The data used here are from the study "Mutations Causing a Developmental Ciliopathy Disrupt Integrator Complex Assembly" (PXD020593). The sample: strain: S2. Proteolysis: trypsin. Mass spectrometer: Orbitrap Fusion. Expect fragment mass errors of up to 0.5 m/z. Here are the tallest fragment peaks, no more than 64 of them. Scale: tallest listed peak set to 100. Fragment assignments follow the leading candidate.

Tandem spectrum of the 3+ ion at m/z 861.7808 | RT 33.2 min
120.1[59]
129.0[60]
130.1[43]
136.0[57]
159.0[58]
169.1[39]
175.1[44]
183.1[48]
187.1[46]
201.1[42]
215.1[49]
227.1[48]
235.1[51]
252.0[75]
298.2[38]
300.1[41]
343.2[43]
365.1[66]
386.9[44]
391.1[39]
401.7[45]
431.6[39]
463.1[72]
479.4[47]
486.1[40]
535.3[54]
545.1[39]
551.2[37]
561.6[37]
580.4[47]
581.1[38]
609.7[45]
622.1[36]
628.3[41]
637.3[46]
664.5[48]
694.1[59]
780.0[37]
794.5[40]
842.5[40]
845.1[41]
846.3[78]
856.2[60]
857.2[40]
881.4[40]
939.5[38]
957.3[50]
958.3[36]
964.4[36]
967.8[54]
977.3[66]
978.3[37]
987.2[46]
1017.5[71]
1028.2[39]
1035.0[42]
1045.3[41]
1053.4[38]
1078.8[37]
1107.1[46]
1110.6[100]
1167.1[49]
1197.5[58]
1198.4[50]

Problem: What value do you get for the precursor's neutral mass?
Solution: The m/z less the proton mass (1.00728), all multiplied by 3, is 2582.321 Da.

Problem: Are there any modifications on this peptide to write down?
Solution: No reportable modification.

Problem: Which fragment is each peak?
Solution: 136.0 imm(Y), 175.1 y1, 227.1 b2, 391.1 y3, 580.4 b11(2+), 637.3 b12(2+), 694.1 b13(2+), 846.3 y7, 977.3 y8, 978.3 y8 M+1, 1053.4 y19(2+), 1110.6 y20(2+), 1197.5 y10, 1198.4 y10 M+1

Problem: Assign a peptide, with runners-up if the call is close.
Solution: LLHNDAPLTIANLGYMNDLLTDR
Probability: 99%

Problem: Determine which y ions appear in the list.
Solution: y1, y3, y7, y8, y10, y19 and y20.